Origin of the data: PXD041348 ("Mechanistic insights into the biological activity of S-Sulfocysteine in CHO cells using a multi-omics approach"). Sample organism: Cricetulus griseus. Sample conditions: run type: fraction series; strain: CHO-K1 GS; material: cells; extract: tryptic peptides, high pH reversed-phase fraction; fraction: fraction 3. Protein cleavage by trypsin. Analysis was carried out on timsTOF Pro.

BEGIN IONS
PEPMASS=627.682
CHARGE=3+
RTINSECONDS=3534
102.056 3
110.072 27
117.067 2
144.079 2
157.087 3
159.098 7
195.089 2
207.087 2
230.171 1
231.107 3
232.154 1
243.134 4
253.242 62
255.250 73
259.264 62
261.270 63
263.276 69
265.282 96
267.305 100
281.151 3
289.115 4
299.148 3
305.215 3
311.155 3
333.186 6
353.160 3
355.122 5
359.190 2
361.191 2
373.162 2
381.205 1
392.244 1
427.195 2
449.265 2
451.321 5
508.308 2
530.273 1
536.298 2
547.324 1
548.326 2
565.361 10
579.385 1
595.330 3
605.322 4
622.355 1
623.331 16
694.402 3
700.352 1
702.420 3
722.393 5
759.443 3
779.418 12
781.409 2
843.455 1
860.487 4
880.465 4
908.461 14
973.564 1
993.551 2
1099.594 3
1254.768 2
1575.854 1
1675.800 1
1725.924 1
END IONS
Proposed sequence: (tmtpro)-SGSSVGEITGHNK(tmtpro) (confident, 99%)
Mods: a TMTpro tag on the N-terminus and a TMTpro tag on K13
Calculated monoisotopic mass: 1880.0249 Da
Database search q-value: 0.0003
Observed mass: 1880.024 Da
Residues whose order the peaks leave open: none
What each peak is: 451.32 [y1], 565.36 [y2], 702.42 [y3], 759.44 [y4], 860.49 [y5], 973.56 [y6], 392.24 [b1], 449.27 [b2], 536.30 [b3], 623.33 [b4], 722.39 [b5], 779.42 [b6], 908.46 [b7], 548.33 [y2-NH3], 843.46 [y5-NH3], 605.32 [b4-H2O], 508.31 [a3], 694.40 [a5], 880.47 [a7], 102.06 [Imm-E], 110.07 [Imm-H], 305.22 [intact tag]